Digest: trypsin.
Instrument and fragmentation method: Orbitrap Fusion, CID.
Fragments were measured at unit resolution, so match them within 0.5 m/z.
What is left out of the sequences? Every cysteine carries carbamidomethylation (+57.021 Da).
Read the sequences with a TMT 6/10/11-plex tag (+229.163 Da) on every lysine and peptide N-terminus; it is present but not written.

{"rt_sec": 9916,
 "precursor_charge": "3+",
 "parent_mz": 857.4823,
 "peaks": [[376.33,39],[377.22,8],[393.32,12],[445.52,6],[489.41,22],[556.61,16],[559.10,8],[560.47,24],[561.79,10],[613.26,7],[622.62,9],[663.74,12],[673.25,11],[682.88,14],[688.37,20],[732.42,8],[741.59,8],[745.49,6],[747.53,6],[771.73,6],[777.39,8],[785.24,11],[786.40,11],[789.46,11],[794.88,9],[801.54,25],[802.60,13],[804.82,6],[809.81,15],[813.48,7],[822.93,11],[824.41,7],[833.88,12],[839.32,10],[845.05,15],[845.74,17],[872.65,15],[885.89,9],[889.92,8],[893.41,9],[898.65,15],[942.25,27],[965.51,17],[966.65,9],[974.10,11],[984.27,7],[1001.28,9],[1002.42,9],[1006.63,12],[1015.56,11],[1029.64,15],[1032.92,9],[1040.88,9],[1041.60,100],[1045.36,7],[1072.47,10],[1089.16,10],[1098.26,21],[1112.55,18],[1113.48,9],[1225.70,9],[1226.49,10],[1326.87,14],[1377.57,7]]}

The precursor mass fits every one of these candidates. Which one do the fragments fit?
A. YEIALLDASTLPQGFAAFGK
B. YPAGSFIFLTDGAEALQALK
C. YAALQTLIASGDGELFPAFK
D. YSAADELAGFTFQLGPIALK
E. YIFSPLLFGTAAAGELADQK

B.

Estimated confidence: almost certain
Fragment assignments: y1 376.33; y1+i 377.22; b1 393.32; y2 489.41; y3 560.47; y4 or b5-17 688.37; y5 801.54; y5+i 802.60; a6 824.41; y6 872.65; b16^2 942.25; b7 965.51; b7+i 966.65; b19^2 1098.26; b8 1112.55; b8+i 1113.48; b9 1225.70; b10 1326.87